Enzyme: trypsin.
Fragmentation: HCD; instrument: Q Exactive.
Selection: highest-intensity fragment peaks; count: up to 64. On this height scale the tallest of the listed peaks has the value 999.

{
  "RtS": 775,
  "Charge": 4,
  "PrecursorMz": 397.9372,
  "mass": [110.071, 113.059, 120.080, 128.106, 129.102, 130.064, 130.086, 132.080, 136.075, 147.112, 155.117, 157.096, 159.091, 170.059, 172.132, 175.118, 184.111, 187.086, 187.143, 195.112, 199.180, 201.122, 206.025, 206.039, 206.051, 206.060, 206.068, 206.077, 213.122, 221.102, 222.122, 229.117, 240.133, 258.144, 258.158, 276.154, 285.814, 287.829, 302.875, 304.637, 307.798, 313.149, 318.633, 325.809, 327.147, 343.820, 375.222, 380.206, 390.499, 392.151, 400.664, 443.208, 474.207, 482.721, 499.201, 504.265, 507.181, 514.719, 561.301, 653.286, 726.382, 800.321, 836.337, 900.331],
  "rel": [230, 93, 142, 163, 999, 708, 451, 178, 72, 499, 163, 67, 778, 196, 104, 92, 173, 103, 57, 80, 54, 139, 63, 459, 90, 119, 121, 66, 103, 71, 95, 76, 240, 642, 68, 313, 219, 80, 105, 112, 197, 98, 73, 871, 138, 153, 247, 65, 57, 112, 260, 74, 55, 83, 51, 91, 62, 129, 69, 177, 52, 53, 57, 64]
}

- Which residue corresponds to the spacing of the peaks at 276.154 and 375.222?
  Between the peaks lies a gap of 99.068, matching valine (V), for which the residue mass is 99.068.

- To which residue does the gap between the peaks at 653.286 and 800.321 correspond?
  The residue mass of methionine (M) with oxidation is 147.035, which matches the gap of 147.035.

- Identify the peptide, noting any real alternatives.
  KEEEHM[+15.9949]IDWVEK
Assignment confidence: high
Not ruled out: none

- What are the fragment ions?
  147.112 -> y1 | 276.154 -> y2 | 375.222 -> y3 | 561.301 -> y4 | 258.144 -> b2 | 653.286 -> b5 | 327.147 -> b5 2+ | 800.321 -> b6 | 400.664 -> b6 2+ | 514.719 -> b8 2+ | 129.102 -> y1-H2O | 130.086 -> y1-NH3 | 240.133 -> b2-H2O | 499.201 -> b4-NH3 | 318.633 -> b5-NH3 2+ | 392.151 -> b6-NH3 2+ | 110.071 -> immonium H | 159.091 -> immonium W

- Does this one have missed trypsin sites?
  The sequence shows 1: after K1.

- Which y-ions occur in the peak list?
  y1, y2, y3 and y4.